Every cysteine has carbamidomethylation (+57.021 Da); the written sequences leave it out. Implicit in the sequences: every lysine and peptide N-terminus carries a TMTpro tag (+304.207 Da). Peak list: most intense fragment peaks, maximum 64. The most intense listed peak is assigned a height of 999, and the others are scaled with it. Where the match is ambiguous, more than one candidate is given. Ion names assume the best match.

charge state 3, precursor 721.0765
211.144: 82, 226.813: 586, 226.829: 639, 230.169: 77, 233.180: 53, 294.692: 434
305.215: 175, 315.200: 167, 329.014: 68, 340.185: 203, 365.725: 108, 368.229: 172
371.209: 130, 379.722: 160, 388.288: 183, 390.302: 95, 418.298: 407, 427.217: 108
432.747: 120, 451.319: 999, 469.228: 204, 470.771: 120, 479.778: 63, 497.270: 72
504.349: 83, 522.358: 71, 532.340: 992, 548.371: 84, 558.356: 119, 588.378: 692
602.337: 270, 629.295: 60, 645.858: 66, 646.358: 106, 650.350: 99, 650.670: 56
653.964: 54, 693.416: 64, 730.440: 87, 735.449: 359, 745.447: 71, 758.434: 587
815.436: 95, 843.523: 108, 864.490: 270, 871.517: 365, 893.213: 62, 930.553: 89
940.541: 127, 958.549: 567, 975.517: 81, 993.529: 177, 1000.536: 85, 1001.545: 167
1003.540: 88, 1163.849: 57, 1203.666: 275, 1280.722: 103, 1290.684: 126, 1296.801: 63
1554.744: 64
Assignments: 211.144 is internal PL, 294.692 is y2^2, 305.215 is whole tag, 340.185 is internal PEL, 368.229 is y3^2, 390.302 is a1, 418.298 is b1, 427.217 is internal PELS, 432.747 is y4^2, 451.319 is y1, 469.228 is internal PLEE, 497.270 is y5^2, 504.349 is a2, 532.340 is b2, 588.378 is y2, 602.337 is y7^2, 645.858 is y8^2, 730.440 is a4, 735.449 is y3, 758.434 is b4, 815.436 is y11^2, 843.523 is a5, 864.490 is y4, 871.517 is b5, 930.553 is a6, 940.541 is b6-18, 958.549 is b6, 975.517 is y5-18, 993.529 is y5, 1203.666 is y7, 1290.684 is y8
Matches:
1. LNPELSPLEEFHK (prob. 0.99)
Modifications: only the fixed ones
Error: +0.0 ppm
Intensity explained: 69%
Bond coverage: 10 of 12
From protein: Shikimate synthase (aroK, Q6MHP6)
Residues the ladder does not order: P3-E4, P7-L8

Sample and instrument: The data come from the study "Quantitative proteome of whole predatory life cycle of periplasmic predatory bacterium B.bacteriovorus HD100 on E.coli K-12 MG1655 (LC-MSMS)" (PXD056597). The sample comes from Bdellovibrio bacteriovorus HD100. The sample: strain: HD100 and K-12 MG1655; material: cell pellet; genotype: wild type; medium: Ca/HEPES buffer. The digest was prepared with trypsin. The measurements were made on Orbitrap Fusion Lumos.